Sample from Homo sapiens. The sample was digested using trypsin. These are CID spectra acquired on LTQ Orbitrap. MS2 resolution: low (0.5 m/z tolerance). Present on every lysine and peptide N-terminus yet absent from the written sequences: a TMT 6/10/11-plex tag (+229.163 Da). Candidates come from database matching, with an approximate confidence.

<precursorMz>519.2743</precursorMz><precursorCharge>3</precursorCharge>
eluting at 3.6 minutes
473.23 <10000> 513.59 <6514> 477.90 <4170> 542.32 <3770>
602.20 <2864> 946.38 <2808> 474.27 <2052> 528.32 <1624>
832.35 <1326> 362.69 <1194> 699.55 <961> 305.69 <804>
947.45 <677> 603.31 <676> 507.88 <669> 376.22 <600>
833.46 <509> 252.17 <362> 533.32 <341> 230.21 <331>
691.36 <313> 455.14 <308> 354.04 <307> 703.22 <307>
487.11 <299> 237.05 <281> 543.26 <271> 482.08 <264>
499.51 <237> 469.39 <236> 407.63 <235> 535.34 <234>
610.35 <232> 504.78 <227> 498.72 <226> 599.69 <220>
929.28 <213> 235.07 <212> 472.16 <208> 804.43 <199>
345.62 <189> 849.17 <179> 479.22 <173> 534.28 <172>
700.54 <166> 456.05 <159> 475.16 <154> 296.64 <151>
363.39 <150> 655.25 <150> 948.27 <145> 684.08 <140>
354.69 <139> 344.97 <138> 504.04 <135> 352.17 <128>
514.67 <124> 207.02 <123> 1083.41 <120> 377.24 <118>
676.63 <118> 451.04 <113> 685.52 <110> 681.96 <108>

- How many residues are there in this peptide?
  Peptide length = 9 residues.

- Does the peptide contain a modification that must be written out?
  No reportable modification.

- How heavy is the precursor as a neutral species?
  With 1.00728 as the proton mass, (m/z − 1.00728) × 3 = 1554.801 Da.

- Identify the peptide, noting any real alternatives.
  QEDTENHPK (0.99)

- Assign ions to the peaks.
  237.05 -> y2++ | 305.69 -> y3++ | 362.69 -> y4++ | 376.22 -> y1 | 377.24 -> y1 isotope | 407.63 -> b5-H2O++ | 455.14 -> y2-H2O | 473.23 -> y2 | 474.27 -> y2 isotope | 477.90 -> y6++ | 487.11 -> b2 | 513.59 -> p-H2O+++ | 533.32 -> b7-H2O++ | 535.34 -> y7++ | 542.32 -> b7++ | 599.69 -> y8++ | 602.20 -> b3 | 603.31 -> b3 isotope | 610.35 -> y3 | 703.22 -> b4 | 832.35 -> b5 | 833.46 -> b5 isotope | 929.28 -> b6-NH3 | 946.38 -> b6 | 947.45 -> b6 isotope | 1083.41 -> b7

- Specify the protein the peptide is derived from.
  Msx2-interacting protein (SPEN, Q96T58), residues 1610 to 1618.

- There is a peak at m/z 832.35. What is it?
  m/z 832.35 is b5: the first 5 residues (QEDTE), charge 1+.

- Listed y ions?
  y1, y2, y3, y4, y6, y7 and y8.

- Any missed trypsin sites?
  Zero.